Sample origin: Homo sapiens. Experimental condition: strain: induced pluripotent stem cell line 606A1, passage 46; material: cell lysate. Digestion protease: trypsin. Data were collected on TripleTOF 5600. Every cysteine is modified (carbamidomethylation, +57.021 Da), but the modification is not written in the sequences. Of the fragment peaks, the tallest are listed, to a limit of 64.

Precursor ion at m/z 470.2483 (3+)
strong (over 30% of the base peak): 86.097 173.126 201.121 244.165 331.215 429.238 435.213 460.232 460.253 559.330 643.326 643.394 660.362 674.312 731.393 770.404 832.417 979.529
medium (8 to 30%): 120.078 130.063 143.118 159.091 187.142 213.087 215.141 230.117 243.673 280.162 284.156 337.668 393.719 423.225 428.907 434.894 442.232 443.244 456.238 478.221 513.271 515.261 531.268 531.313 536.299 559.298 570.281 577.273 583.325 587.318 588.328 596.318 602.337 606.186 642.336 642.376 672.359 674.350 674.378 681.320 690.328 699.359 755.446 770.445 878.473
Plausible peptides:
1. SLTQTFATVEVGR 99%
Modifications: none
Precursor mass error: -9.0 ppm
Source protein: Deoxynucleotidyltransferase terminal-interacting protein 2 (DNTTIP2, Q5QJE6)
Position in protein: 362-374
Residues whose order the peaks leave open: S1-L2, T3-Q4, V11-R13
Annotated peaks:
mz,ion
460.253,y4
660.362,y6
86.097,immonium L/I
201.121,b2
559.330,y5
173.126,a2
331.215,y3
832.417,b8-H2O
731.393,y7
979.529,y9
531.268,b5
878.473,y8
442.232,y4-H2O
513.271,b5-H2O
120.078,immonium F
280.162,y5^2+
284.156,b3-H2O